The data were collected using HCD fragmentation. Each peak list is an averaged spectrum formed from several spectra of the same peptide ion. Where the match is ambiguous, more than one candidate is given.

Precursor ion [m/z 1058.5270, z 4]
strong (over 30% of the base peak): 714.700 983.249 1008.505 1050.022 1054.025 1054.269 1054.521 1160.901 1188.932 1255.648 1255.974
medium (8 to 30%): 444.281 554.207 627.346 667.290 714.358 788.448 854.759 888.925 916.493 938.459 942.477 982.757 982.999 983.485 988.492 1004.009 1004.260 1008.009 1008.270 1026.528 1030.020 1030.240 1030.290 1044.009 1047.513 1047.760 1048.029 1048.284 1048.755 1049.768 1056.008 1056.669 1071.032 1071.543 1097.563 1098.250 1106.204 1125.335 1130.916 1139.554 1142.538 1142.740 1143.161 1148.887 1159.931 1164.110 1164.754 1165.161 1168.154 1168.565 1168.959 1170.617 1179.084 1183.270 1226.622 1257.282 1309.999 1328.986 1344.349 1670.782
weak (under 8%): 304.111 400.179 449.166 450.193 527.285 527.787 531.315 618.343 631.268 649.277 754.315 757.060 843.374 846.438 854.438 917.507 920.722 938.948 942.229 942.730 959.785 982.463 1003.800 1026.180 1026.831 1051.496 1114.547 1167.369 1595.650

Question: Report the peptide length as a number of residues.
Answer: Residues: 38.

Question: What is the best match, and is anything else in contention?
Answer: DSTYSLSSTLTLSKADYEKHKVYAC[+57.0215]EVTHQGLSSPVTK
Est. probability: 99%

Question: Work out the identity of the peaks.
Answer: y4 at 444.281, y5 at 531.315, y6 at 618.343, y8 at 788.448, y9 at 916.493, y10++ at 527.285, y12++ at 627.346, y16++ at 888.925, y17++ at 938.459, y19++ at 1071.032, y19+++ at 714.358, y20+++ at 757.060, y22+++ at 854.438, y30+++ at 1130.916, y31+++ at 1159.931, y32+++ at 1188.932, y33+++ at 1226.622, y34+++ at 1255.648, y35+++ at 1309.999, y35++++ at 982.757, y36++++ at 1008.009, b3 at 304.111, b5 at 554.207, b6 at 667.290, b7 at 754.315, b16 at 1670.782, b20++ at 1114.547, b4-H2O at 449.166, b6-H2O at 649.277, prec-H2O++++ at 1054.025, prec-NH3++++ at 1054.269, y10++ isotope at 527.787, y19+++ isotope at 714.700, y9 isotope at 917.507, y17++ isotope at 938.948, y35++++ isotope at 982.999, y35++++ 2nd isotope at 983.249, y35++++ 3rd isotope at 983.485, y36++++ isotope at 1008.270, y36++++ 2nd isotope at 1008.505, prec-NH3++++ isotope at 1054.521, y19++ isotope at 1071.543, y34+++ isotope at 1255.974